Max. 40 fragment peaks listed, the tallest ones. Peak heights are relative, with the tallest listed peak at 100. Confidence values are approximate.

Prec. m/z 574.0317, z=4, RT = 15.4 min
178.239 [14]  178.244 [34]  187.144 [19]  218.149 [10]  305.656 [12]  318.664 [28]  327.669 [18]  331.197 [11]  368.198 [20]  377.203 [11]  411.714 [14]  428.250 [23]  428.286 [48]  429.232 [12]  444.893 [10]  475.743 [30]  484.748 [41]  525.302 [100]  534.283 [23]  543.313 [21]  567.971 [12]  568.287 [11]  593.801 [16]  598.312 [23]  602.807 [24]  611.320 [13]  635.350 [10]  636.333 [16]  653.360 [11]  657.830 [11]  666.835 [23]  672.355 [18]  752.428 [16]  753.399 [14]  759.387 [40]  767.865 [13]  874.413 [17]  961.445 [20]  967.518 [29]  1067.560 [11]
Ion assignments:
218.149 y2 +AK
428.286 y4 +PL
543.313 y5 +D
672.355 y6 +E
759.387 y7 +S
874.413 y8 +D
961.445 y9 +S
602.807 b11++
666.835 b12++ +Q
444.893 b12+++
767.865 b14++ +SD
525.302 y5-H2O
593.801 b11-H2O++
657.830 b12-H2O++
187.144 a2
Proposed peptide: TLKGHKHEDGTQSDSEDPLAK
Est. probability: 0.90
Runners-up: -
PTMs: none; From protein: Centrosomal protein of 170 kDa protein B (CEP170B, Q9Y4F5); Location: 348-368; Measured neutral mass: 2292.098 Da; Order not shown by the fragments: T1-T11, P18-L19, A20-K21
Probable second peptide in the scan: RGTHTTVSQVQPPPSK (3+, m/z 573.98): y3 331.197, y4 428.250, y6 653.360, y7 752.428, b7 753.399, y9 967.518, b10 1067.560

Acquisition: The specimen is from Homo sapiens. Proteins were cut into peptides with trypsin. Fragmentation by HCD; spectra measured on Orbitrap Fusion Lumos.